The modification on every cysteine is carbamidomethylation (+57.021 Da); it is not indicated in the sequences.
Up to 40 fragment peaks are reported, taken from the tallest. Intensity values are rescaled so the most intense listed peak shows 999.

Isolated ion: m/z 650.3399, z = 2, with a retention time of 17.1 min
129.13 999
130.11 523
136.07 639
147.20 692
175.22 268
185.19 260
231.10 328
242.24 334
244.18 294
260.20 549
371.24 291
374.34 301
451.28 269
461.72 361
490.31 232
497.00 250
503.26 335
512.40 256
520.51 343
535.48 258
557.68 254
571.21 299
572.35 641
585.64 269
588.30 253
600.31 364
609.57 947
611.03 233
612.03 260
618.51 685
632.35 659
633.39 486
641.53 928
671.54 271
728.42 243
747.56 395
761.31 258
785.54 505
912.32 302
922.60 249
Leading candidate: ETM[+15.9949]HNVALQIK (confidence 99%)
Precursor mass error: -0.0 ppm
Intensity explained: 43%
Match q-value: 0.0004
Marked peaks: y_1-H2O (129.13); prec-H2O 2+ (641.53); y_1 (147.20); y_5 (572.35); y_2 (260.20); y_7 (785.54); y_8 2+ (461.72); y_2-H2O (242.24); b_2 (231.10); b_8 (912.32); y_3-NH3 (371.24); y_6 (671.54); y_9 2+ (535.48); y_8 (922.60); b_6 (728.42)

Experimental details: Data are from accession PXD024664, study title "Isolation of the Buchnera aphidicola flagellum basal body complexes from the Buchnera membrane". The analysed material came from Buchnera aphidicola str. APS (Acyrthosiphon pisum). Recorded for this sample: strain: APS (symbiont of Acyrthosiphon pisum); material: Buchnera cells isolated from pea aphids; host: Acyrthosiphon pisum line LSR1, 4th instar. Digestion protease: trypsin. Acquisition instrument: Orbitrap Fusion. Fragment tolerance: 0.5 m/z.